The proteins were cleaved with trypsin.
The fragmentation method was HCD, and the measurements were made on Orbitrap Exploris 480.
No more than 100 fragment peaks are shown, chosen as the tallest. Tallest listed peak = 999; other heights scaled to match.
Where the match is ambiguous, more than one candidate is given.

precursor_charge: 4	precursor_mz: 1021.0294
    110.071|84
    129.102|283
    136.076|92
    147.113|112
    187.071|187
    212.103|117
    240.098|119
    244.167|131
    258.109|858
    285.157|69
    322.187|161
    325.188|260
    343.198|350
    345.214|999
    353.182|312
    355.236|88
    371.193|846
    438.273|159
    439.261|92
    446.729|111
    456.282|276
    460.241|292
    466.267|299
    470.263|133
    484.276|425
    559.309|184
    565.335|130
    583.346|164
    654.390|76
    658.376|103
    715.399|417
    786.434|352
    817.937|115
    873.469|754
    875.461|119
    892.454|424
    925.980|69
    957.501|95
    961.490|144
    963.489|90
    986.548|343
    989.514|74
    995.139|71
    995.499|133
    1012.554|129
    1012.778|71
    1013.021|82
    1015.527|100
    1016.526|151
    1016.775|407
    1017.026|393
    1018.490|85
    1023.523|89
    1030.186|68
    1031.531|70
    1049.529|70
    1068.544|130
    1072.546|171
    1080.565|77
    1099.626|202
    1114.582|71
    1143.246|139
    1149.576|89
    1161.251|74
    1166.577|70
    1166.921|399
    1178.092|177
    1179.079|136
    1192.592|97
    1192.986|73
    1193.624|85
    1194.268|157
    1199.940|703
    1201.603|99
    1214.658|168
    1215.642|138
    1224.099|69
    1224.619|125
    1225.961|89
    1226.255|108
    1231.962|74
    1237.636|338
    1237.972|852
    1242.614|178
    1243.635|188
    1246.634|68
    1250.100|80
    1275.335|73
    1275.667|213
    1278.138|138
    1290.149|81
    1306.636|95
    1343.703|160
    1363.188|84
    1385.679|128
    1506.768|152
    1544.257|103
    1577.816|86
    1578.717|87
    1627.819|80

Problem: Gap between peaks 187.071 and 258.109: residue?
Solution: They sit 71.038 apart, and that matches alanine (A) (residue mass 71.037).

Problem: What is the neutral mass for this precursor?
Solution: Computed: 4080.088 Da. Method: (m/z − 1.00728) × 4.

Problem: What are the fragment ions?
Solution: 129.102 y1-H2O, 136.076 immonium Y, 147.113 y1, 187.071 b2, 240.098 b3-H2O, 258.109 b3, 285.157 int. VAN, 343.198 a4, 345.214 y3, 353.182 b4-H2O, 355.236 int. GALI, 371.193 b4, 456.282 a5, 460.241 y4, 466.267 b5-H2O, 484.276 b5, 559.309 y5, 565.335 b6-H2O, 583.346 b6, 654.390 b7, 658.376 y6, 715.399 y7, 786.434 y8, 817.937 y15^2, 873.469 y9, 875.461 y16^2, 925.980 y17^2, 961.490 y18^2, 986.548 y10, 1016.526 precursor-H2O^4, 1016.775 precursor-NH3^4, 1017.026 precursor-NH3^4 isotope, 1080.565 b21^2, 1099.626 y11, 1143.246 y32^3, 1149.576 y21^2, 1166.921 y33^3, 1178.092 y22^2, 1199.940 y34^3, 1214.658 y12, 1237.636 y35^3, 1237.972 y35^3 isotope, 1242.614 y23^2, 1275.335 y36^3, 1275.667 y36^3 isotope, 1278.138 y24^2, 1343.703 y13, 1385.679 y26^2, 1506.768 y14

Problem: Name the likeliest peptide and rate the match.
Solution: EGALIVANVKGMKNTAEGYNVATDKYEDLLSAGVVDPTK
How sure: very high, 99%

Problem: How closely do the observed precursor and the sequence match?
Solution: The deviation from the calculated m/z of 1021.0254 is +3.9 ppm.